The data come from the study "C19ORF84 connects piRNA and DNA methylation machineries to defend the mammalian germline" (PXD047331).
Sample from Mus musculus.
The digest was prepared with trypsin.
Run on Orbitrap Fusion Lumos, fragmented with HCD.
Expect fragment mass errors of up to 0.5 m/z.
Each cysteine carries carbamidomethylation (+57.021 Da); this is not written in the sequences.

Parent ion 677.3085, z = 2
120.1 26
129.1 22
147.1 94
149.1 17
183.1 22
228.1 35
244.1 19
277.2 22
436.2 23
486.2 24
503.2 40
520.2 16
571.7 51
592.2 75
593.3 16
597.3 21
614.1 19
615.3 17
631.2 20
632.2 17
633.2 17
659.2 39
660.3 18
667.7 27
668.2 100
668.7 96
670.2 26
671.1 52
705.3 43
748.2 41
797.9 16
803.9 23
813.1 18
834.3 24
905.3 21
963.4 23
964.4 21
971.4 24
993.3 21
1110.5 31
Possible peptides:
#1 QDFEELGVCTR	99%
Modified residues: only the fixed ones; Elemental formula: C56H88N16O21S; Theoretical neutral mass: 1352.6031 Da; Share of listed intensity explained: 36%; Backbone bonds with an ion: 6 of 10; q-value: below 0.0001; Protein: Piwi-like protein 4 (Piwil4, Q8CGT6); Position in protein: 73-83; Neutral mass: 1352.602 Da; Order not shown by the fragments: Q1-D2, G7-V8, C9-R11
Fragment ions:
| m/z | ion |
|---|---|
| 120.1 | immonium F |
| 244.1 | b2+ |
| 436.2 | y3+ |
| 503.2 | b4-NH3+ |
| 520.2 | b4+ |
| 592.2 | y5+ |
| 593.3 | y5+ isotope |
| 631.2 | b5-H2O+ |
| 668.2 | precursor-H2O++ |
| 705.3 | y6+ |
| 834.3 | y7+ |
| 963.4 | y8+ |
| 1110.5 | y9+ |